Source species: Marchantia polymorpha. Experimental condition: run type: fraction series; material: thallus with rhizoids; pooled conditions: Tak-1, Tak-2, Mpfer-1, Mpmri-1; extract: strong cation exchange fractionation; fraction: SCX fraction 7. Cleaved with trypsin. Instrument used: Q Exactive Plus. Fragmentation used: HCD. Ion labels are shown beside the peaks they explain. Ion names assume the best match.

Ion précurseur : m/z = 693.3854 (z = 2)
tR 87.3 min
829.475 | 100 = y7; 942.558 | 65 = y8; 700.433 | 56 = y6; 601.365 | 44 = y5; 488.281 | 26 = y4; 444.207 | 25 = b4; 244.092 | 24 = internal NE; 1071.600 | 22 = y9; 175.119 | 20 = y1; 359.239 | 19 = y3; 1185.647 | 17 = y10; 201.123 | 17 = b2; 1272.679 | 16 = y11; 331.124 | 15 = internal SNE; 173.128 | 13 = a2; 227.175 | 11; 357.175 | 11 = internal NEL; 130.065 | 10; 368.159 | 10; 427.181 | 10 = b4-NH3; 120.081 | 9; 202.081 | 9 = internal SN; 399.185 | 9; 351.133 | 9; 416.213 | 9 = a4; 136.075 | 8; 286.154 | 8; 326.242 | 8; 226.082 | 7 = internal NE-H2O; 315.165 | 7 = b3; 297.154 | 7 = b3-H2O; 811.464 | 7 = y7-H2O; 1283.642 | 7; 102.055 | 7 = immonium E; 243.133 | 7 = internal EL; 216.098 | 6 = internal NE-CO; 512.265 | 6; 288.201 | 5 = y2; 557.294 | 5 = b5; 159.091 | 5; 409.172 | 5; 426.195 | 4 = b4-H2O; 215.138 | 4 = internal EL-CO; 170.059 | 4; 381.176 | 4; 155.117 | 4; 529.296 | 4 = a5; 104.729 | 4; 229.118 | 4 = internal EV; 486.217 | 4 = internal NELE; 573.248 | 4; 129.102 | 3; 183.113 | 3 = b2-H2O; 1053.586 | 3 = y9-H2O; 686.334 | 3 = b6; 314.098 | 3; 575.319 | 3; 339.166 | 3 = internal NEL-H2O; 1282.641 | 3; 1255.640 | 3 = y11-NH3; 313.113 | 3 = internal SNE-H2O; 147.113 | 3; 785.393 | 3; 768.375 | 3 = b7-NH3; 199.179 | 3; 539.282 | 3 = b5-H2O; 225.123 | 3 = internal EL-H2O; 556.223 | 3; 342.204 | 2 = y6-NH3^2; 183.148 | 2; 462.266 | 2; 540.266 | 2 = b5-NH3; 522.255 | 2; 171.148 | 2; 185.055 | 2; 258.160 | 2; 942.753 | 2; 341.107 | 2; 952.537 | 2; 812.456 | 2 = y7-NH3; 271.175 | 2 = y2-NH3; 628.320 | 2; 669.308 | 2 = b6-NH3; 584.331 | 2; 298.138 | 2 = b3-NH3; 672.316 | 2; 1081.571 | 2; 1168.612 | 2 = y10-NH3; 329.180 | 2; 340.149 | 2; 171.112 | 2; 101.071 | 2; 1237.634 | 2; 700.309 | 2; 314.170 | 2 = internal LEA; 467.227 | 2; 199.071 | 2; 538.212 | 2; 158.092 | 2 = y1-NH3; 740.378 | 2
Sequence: LSNELEVLEALR
Confidence: 0.99
Could also be: none
Formula: C60H104N16O21; Theoretical neutral mass: 1384.7562 Da; Explained intensity: 77%; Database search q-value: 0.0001; Protein: Glycosyltransferase 61 catalytic domain-containing protein (AXG93_1154s1270, A0A176WSZ8); Position in protein: 394-405; Protein's organism: Marchantia polymorpha; Precursor neutral mass: 1384.756 Da; Stretches of unproven order: none